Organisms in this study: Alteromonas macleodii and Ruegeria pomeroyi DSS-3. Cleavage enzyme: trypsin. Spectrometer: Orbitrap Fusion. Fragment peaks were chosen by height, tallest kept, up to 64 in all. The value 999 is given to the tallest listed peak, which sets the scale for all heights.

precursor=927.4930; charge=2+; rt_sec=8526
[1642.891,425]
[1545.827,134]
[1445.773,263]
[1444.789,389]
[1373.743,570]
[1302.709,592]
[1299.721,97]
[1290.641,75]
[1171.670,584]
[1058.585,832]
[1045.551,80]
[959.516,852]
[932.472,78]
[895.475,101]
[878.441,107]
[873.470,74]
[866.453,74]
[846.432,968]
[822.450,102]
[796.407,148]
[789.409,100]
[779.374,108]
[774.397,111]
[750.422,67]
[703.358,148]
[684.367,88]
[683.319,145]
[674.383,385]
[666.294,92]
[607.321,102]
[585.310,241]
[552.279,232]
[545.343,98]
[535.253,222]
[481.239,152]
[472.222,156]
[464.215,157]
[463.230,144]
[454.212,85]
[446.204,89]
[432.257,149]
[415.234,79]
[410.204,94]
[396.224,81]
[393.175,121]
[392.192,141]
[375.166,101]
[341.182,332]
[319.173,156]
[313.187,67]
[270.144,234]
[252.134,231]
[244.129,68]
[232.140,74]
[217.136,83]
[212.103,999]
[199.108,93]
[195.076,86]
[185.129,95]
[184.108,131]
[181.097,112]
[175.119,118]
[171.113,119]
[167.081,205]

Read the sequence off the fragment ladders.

The precursor at m/z 927.4930 with charge 2+ has a neutral mass of 1852.971 Da.

The y ions, taken from the C-terminus, build up from water plus a proton (19.018):
y1 175.119: +156.101 = R
y2 232.140: +57.021 = G
y3 319.173: +87.033 = S
y4 432.257: +113.084 = L/I
y5 545.343: +113.086 = L/I
y6 674.383: +129.040 = E
y7 789.409: +115.026 = D
y8 846.432: +57.023 = G
y9 959.516: +113.084 = L/I
y10 1058.585: +99.069 = V
y11 1171.670: +113.085 = L/I
y12 1302.709: +131.039 = M
y13 1373.743: +71.034 = A
y14 1444.789: +71.046 = A
y15 1545.827: +101.038 = T
y16 1642.891: +97.064 = P
Taking the last y ion from MH+ leaves 211.09 = a gap that fits N + P (order open)

b series, N-terminal end first, starting from the mass of a proton (1.007):
b2 212.103: +211.096 = a gap that fits N + P (order open)
b4 410.204: +198.101 = a gap that fits P + T (order open)
b5 481.239: +71.035 = A
b6 552.279: +71.040 = A
b7 683.319: +131.040 = M
b8 796.407: +113.088 = L/I
b9 895.475: +99.068 = V

These singly charged ions give only part of the sequence: <gap 211.096>PTAAMLVLGDELLSGR. Any L could be I.

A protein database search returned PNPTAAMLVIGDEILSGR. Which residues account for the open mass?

PN weighs 211.096, for the gap of 211.096.
Calculated mass 1852.972 Da; observed 1852.971 Da.

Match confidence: 95%
Marked peaks: {"internal IG": 171.113, "y1": 175.119, "internal PT-H2O": 181.097, "a2": 184.108, "b2-NH3": 195.076, "internal PT": 199.108, "b2": 212.103, "y2": 232.140, "internal TAA": 244.129, "internal PTA-H2O": 252.134, "internal PTA": 270.144, "y3": 319.173, "internal PTAA": 341.182, "b4-H2O": 392.192, "b4-NH3": 393.175, "b4": 410.204, "y4-NH3": 415.234, "y4": 432.257, "b5-H2O": 463.230, "b5-NH3": 464.215, "internal PTAAM": 472.222, "b5": 481.239, "b6-NH3": 535.253, "y5": 545.343, "b6": 552.279, "internal PTAAML": 585.310, "b7-NH3": 666.294, "y6": 674.383, "b7": 683.319, "b8-NH3": 779.374, "y7": 789.409, "b8": 796.407, "y8": 846.432, "b9-NH3": 878.441, "b9": 895.475, "y9": 959.516, "y10": 1058.585, "y11": 1171.670, "y12": 1302.709, "y13": 1373.743, "y14": 1444.789, "y15": 1545.827, "y16": 1642.891}